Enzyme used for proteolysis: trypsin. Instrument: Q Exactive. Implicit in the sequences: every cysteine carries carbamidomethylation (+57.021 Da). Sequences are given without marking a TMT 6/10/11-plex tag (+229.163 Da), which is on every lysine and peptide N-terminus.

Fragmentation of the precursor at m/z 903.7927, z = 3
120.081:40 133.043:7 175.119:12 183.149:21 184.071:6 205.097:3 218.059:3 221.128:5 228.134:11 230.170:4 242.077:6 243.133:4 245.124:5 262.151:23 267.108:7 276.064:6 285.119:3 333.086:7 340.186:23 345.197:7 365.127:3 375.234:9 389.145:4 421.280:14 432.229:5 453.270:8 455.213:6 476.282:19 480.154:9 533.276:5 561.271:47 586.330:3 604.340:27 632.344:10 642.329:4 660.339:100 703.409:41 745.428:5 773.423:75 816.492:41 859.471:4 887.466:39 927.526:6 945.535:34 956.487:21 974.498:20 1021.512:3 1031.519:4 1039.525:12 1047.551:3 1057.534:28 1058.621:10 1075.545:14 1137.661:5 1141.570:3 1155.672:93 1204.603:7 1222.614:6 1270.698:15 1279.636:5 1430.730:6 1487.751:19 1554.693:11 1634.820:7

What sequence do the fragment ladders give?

Precursor at m/z 903.7927 and 3+, hence neutral mass 2708.356 Da.

y series, read from the C-terminus, beginning at water plus a proton (19.018):
y1 175.119: +156.101 = R
y2 262.151: +87.032 = S
y3 375.234: +113.083 = L/I
y4 476.282: +101.048 = T
y5 604.340: +128.058 = Q
y6 703.409: +99.069 = V
y7 816.492: +113.083 = L/I
y8 945.535: +129.043 = E
y9 1058.621: +113.086 = L/I
y10 1155.672: +97.051 = P
y11 1270.698: +115.026 = D
y12 1430.730: +160.032 = C(+57.02)
y13 1487.751: +57.021 = G
y14 1634.820: +147.069 = F
MH+ - last y ion: 1074.54 = an unassigned stretch

b fragments, read from the N-terminus, starting with one proton (1.007):
b1 345.197: +344.190 = D with the terminal +229.16
b2 432.229: +87.032 = S
b3 561.271: +129.042 = E
b4 660.339: +99.068 = V
b5 773.423: +113.084 = L/I
b6 887.466: +114.043 = N
b7 974.498: +87.032 = S
b8 1075.545: +101.047 = T
b9 1222.614: +147.069 = F
b10 1279.636: +57.022 = G
b12 1554.693: +275.057 = possibly C(+57.02) + D (order not shown)

The peptide in the match is DSEVLNSTFGCDPLEIVQTISR, at 2708.353 Da by calculation. The mass differences alone cannot distinguish L from I.

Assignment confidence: high, 99%
Ion assignments: y1 (175.119); y2 (262.151); y3 (375.234); y4 (476.282); y5 (604.340); y6 (703.409); y7 (816.492); y8 (945.535); y9 (1058.621); y10 (1155.672); y11 (1270.698); y12 (1430.730); y13 (1487.751); y14 (1634.820); b1 (345.197); b2 (432.229); b3 (561.271); b4 (660.339); b5 (773.423); b6 (887.466); b7 (974.498); b8 (1075.545); b9 (1222.614); b10 (1279.636); b12 (1554.693); y2-NH3 (245.124); y5-H2O (586.330); y8-H2O (927.526); y10-H2O (1137.661); b4-H2O (642.329); b7-H2O (956.487); b8-H2O (1057.534); b9-H2O (1204.603); a3 (533.276); a4 (632.344); a5 (745.428); a6 (859.471); a8 (1047.551); internal-FG (205.097); internal-GC (218.059); internal-LN (228.134); internal-LE (243.133); internal-CD (276.064); internal-GCD (333.086); internal-PLE (340.186); internal-FGC (365.127); internal-PLEI (453.270); internal-DPLE (455.213); internal-FGCD (480.154); immonium F (120.081); immonium C(cam) (133.043); cleaved tag (230.170)